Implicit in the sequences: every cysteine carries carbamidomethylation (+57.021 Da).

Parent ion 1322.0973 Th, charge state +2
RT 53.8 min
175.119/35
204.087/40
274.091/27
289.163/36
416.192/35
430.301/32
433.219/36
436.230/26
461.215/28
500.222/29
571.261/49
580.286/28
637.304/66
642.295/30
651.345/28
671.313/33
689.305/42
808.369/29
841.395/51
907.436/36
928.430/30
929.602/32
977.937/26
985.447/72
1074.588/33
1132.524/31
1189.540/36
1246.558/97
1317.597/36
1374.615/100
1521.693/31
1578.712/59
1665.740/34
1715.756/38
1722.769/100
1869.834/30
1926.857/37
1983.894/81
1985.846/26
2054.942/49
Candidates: {"GAAGGFGAAGGFGSGFGAGGFGSGFGGSFGGR": "99%"}
Mods: none | Molecular formula: C118H159N35O36 | Monoisotopic mass: 2642.1687 Da | Precursor mass error: +4.3 ppm | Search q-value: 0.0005 | Species: Bos taurus | Specificity: one end was not made by the enzyme | Stretches of unproven order: G1-F6, G7-A8, G24-F25, G27-S28
Assignments:
175.119/35 y1
204.087/40 n/a
274.091/27 n/a
289.163/36 y3
416.192/35 n/a
430.301/32 n/a
433.219/36 a6
436.230/26 y4
461.215/28 b6
500.222/29 b7-H2O
571.261/49 b8-H2O
580.286/28 y6
637.304/66 y7
642.295/30 b9-H2O
651.345/28 n/a
671.313/33 n/a
689.305/42 n/a
808.369/29 n/a
841.395/51 y9
907.436/36 n/a
928.430/30 y10
929.602/32 n/a
977.937/26 n/a
985.447/72 y11
1074.588/33 n/a
1132.524/31 y12
1189.540/36 y13
1246.558/97 y14
1317.597/36 y15
1374.615/100 y16
1521.693/31 y17
1578.712/59 y18
1665.740/34 y19
1715.756/38 b22
1722.769/100 y20
1869.834/30 y21
1926.857/37 y22
1983.894/81 y23
1985.846/26 n/a
2054.942/49 y24

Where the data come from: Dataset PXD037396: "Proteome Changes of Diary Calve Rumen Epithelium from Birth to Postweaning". Organism: Bos taurus. Recorded for this sample: strain: Holstein; material: rumen epithelium. The digesting enzyme was trypsin. The instrument was Q Exactive HF, and the fragmentation method was HCD.